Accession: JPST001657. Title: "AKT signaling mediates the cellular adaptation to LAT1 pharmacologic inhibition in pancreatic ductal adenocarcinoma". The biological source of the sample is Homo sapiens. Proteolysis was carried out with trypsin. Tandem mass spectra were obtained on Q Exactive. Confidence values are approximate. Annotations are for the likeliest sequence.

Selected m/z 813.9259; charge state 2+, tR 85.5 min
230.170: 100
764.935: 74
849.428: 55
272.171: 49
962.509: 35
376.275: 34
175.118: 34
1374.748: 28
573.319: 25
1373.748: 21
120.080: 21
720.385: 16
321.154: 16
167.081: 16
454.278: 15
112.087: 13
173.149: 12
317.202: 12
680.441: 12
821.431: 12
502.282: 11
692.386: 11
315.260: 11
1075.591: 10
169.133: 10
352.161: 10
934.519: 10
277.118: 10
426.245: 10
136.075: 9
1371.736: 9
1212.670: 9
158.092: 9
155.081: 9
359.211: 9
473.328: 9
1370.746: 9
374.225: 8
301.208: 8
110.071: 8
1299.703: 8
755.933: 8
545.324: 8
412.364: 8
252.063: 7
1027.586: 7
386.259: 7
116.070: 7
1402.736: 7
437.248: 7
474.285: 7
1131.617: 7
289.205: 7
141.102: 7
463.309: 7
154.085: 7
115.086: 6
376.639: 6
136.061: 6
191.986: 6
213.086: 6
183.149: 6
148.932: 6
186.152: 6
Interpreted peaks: 175.12 -> y1 +R | 272.17 -> y2 +P | 317.20 -> b1 +[TMT6plex]-S | 374.23 -> b2 +G | 502.28 -> b3 +Q | 573.32 -> b4 +A | 720.39 -> b5 +F | 849.43 -> b6 +E | 962.51 -> b7 +L | 1075.59 -> b8 +I | 158.09 -> y1-NH3 | 454.28 -> y4-H3PO4 | 680.44 -> y6-H3PO4 | 1027.59 -> y9-H3PO4 | 1212.67 -> y11-H3PO4 | 289.21 -> a1 | 474.29 -> a3 | 545.32 -> a4 | 692.39 -> a5 | 821.43 -> a6 | 934.52 -> a7 | 764.94 -> parent-H3PO4^2 | 277.12 -> int(FE) | 112.09 -> imm. R-NH3 | 120.08 -> imm. F | 230.17 -> whole tag
Match: [TMT6plex]-SGQAFELILS[Phospho]PR
Estimated probability: 0.99
Competing matches: -
Modifications: a TMT 6/10/11-plex tag on the N-terminus and phosphorylation on S10
Calculated mass: 1625.8381 Da
Error: -0.5 ppm
Protein match: Stathmin (STMN1, P16949)
Protein positions: 16-27
Cleavage: one end was not made by the enzyme